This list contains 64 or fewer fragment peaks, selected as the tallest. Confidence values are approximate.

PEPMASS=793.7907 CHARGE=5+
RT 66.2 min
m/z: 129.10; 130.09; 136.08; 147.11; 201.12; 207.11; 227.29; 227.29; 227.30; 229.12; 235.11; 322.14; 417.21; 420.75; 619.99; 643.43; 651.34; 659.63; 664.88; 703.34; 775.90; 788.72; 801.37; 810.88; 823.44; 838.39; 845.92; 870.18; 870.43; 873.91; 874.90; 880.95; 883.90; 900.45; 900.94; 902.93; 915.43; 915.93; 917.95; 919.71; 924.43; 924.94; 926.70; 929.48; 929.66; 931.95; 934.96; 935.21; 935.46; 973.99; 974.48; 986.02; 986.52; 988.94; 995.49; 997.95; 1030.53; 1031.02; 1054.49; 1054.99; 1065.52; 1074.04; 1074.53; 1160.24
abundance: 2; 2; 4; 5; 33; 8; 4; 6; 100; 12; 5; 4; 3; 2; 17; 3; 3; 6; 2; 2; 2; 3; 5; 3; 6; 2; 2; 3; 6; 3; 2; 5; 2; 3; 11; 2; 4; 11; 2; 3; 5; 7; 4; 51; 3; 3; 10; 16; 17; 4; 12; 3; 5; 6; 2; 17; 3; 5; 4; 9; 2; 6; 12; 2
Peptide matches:
* DIASTPHELYRNDYATM[Oxidation]LPDSTEIDQDTINRIIK	probable, 90%
PTMs: oxidation on M17; Molecular formula: C170H270N46O61S; Error: +0.3 ppm; Explained intensity: 41%; Bond coverage: 11 of 33; Observed mass: 3963.917 Da
Interpreted peaks: 147.11 = y1, 643.43 = y5, 664.88 = y11²⁺, 823.44 = y14²⁺, 880.95 = y15²⁺, 929.48 = y16²⁺, 619.99 = y16³⁺, 986.02 = y17²⁺, 229.12 = b2, 838.39 = b14²⁺, 873.91 = b15²⁺, 924.43 = b16²⁺, 997.95 = b17²⁺, 1054.49 = b18²⁺, 129.10 = y1-H2O, 130.09 = y1-NH3, 915.43 = b16-H2O²⁺, 988.94 = b17-H2O²⁺, 201.12 = a2, 136.08 = imm(Y), 924.94 = b16²⁺ 13C, 986.52 = y17²⁺ 13C, 1054.99 = b18²⁺ 13C

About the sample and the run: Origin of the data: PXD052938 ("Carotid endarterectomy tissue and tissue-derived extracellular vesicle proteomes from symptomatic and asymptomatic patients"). Sample origin: Homo sapiens. Proteins were subjected to digestion with trypsin. Acquired on Orbitrap Exploris 480 with HCD.